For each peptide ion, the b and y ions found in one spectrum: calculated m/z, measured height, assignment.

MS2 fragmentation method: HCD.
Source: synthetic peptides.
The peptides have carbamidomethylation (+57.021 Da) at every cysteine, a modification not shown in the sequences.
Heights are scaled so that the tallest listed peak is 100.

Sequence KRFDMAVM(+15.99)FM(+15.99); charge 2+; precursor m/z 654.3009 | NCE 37
166.053, 100 = y1
285.203, 3 = b2
313.122, 35 = y2
424.726, 5 = b7^2+
460.157, 4 = y3
547.299, 17 = b4
678.339, 7 = b5
749.376, 24 = b6
848.445, 23 = b7
995.480, 11 = b8

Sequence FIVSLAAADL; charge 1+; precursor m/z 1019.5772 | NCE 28
247.129, 10 = y2
261.160, 81 = b2
318.166, 7 = y3
360.228, 43 = b3
389.203, 12 = y4
447.260, 61 = b4
460.240, 20 = y5
560.344, 35 = b5
573.324, 24 = y6
631.381, 100 = b6
660.356, 38 = y7
702.419, 70 = b7
759.425, 7 = y8
773.456, 27 = b8
888.483, 26 = b9

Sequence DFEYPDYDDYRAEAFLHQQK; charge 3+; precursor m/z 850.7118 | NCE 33
147.113, 6 = y1
263.103, 92 = b2
392.145, 56 = b3
403.230, 7 = y3
540.289, 5 = y4
695.865, 29 = y11^2+
753.378, 5 = y12^2+
892.424, 25 = y14^2+
949.937, 12 = y15^2+
998.463, 100 = y16^2+
1079.995, 24 = y17^2+
1144.516, 14 = y18^2+

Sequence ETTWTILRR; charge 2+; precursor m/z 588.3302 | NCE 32
175.119, 99 = y1
231.098, 13 = b2
329.722, 5 = y5^2+
331.220, 4 = y2
332.145, 9 = b3
422.761, 22 = y6^2+
444.304, 13 = y3
473.285, 40 = y7^2+
523.809, 100 = y8^2+
557.388, 13 = y4
658.436, 29 = y5
844.515, 16 = y6
945.563, 9 = y7
1001.541, 40 = b8

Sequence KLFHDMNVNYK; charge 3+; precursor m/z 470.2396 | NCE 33
147.113, 65 = y1
242.186, 3 = b2
263.660, 14 = b4^2+
310.176, 57 = y2
321.174, 36 = b5^2+
384.689, 1 = y6^2+
386.694, 5 = b6^2+
389.255, 7 = b3
424.219, 54 = y3
443.716, 20 = b7^2+
493.250, 9 = b8^2+
510.732, 100 = y8^2+
523.287, 28 = y4
526.314, 12 = b4
550.271, 5 = b9^2+
584.266, 31 = y9^2+
631.803, 3 = b10^2+
637.330, 46 = y5
640.808, 26 = y10^2+
768.371, 24 = y6
772.381, 5 = b6
883.398, 38 = y7
886.424, 9 = b7
985.492, 4 = b8
1020.457, 10 = y8
1099.535, 2 = b9

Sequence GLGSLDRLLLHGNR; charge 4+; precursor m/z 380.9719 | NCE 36
171.113, 19 = b2
175.119, 42 = y1
242.125, 65 = y4^2+
289.162, 7 = y2
298.667, 6 = y5^2+
346.183, 100 = y3
483.242, 81 = y4
489.801, 13 = y8^2+
547.315, 15 = y9^2+
596.326, 33 = y5
603.857, 21 = y10^2+
709.410, 7 = y6
822.494, 6 = y7